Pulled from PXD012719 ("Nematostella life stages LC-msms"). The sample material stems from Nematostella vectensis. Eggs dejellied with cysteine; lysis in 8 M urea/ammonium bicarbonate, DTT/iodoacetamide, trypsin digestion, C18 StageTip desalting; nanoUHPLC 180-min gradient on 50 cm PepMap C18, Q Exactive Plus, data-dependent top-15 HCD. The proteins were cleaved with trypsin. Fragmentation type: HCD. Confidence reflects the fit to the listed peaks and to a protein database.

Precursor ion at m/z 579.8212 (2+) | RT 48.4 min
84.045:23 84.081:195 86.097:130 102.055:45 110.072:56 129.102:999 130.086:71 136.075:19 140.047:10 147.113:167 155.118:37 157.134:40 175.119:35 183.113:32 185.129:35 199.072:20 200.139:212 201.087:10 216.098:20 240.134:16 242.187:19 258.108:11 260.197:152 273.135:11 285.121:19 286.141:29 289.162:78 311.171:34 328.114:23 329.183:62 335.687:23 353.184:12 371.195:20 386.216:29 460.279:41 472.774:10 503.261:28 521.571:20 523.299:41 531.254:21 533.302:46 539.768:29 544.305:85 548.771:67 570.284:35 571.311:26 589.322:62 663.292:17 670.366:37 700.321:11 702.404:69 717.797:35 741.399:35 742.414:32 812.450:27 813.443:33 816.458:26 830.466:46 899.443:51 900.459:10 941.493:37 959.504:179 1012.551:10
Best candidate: AKEQIEAEIK - almost certain
Chemical formula: C50H87N13O18
Calculated monoisotopic mass: 1157.6292 Da
Precursor mass error: -1.2 ppm
Share of listed intensity explained: 73%
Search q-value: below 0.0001
Protein: Prefoldin subunit 4 (NEMVEDRAFT_v1g174565, A7SUS0)
Location: 92-101
Protein's organism: Nematostella vectensis
Observed mass: 1157.628 Da
Stretches of unproven order: A7-E8
Fragment matches: 84.05 is immonium E-H2O, 84.08 is immonium K-NH3, 86.10 is immonium L/I, 102.06 is immonium E, 129.10 is y1-H2O, 130.09 is y1-NH3, 147.11 is y1, 183.11 is b2-NH3, 200.14 is b2, 242.19 is y2-H2O, 260.20 is y2, 311.17 is b3-H2O, 329.18 is b3, 353.18 is internal-EQI-H2O, 371.20 is internal-EQI, 460.28 is y4, 544.31 is y9++, 571.31 is p-NH3++, 589.32 is y5, 702.40 is y6, 812.45 is y7-H2O, 813.44 is y7-NH3, 830.47 is y7, 899.44 is b8, 941.49 is y8-H2O, 959.50 is y8